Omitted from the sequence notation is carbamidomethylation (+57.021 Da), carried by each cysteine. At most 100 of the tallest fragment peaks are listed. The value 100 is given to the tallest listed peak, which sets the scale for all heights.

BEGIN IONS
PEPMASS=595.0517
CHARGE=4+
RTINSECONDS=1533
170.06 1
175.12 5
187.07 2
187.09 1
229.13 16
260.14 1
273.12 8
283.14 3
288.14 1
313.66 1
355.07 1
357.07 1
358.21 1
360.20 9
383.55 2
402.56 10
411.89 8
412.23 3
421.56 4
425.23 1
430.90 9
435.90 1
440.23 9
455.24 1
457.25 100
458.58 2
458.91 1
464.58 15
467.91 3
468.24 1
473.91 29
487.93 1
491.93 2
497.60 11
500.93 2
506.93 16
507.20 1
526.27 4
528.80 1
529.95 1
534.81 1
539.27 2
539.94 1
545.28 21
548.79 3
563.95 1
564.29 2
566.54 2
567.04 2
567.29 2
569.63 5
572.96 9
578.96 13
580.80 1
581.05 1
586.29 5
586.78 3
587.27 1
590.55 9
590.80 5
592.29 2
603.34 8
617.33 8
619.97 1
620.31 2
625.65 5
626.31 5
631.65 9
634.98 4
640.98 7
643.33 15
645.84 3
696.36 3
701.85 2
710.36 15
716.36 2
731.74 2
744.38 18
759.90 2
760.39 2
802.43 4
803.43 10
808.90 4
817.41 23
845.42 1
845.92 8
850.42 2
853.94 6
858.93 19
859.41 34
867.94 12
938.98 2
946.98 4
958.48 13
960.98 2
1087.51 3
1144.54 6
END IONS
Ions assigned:
| m/z | ion |
|---|---|
| 175.12 | y1 |
| 360.20 | y3 |
| 457.25 | y4 |
| 229.13 | y4^2+ |
| 643.33 | y5 |
| 744.38 | y6 |
| 859.41 | y7 |
| 958.48 | y8 |
| 1087.51 | y9 |
| 1144.54 | y10 |
| 548.79 | b8^2+ |
| 617.33 | b9^2+ |
| 411.89 | b9^3+ |
| 645.84 | b10^2+ |
| 430.90 | b10^3+ |
| 710.36 | b11^2+ |
| 473.91 | b11^3+ |
| 759.90 | b12^2+ |
| 506.93 | b12^3+ |
| 817.41 | b13^2+ |
| 545.28 | b13^3+ |
| 867.94 | b14^2+ |
| 578.96 | b14^3+ |
| 960.98 | b15^2+ |
| 640.98 | b15^3+ |
| 440.23 | y4-NH3 |
| 626.31 | y5-NH3 |
| 313.66 | y5-NH3^2+ |
| 701.85 | b11-NH3^2+ |
| 808.90 | b13-NH3^2+ |
| 858.93 | b14-H2O^2+ |
| 590.55 | parent-H2O^4+ |
| 590.80 | parent-NH3^4+ |
| 187.07 | internal-GE |
| 260.14 | internal-TW-CO |
| 283.14 | internal-PGQ |
| 288.14 | internal-TW |
| 586.29 | internal-QNTK[GG] |
ID: RRPTQNTK[GG]HGEVDTWPGQR (high, 99%)
Theoretical neutral mass: 2376.1795 Da | Bond coverage: 10 of 18 | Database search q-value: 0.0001 | Residues the ladder does not order: R1-K8, G17-Q18

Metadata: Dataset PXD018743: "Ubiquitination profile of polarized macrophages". The sample was taken from Mus musculus. Experimental condition: material: macrophages; treatment: interleukin-4; extract: K-ε-GG ubiquitin remnant peptide enrichment. Digestion protease: trypsin. Instrument = Q Exactive; fragmentation = HCD.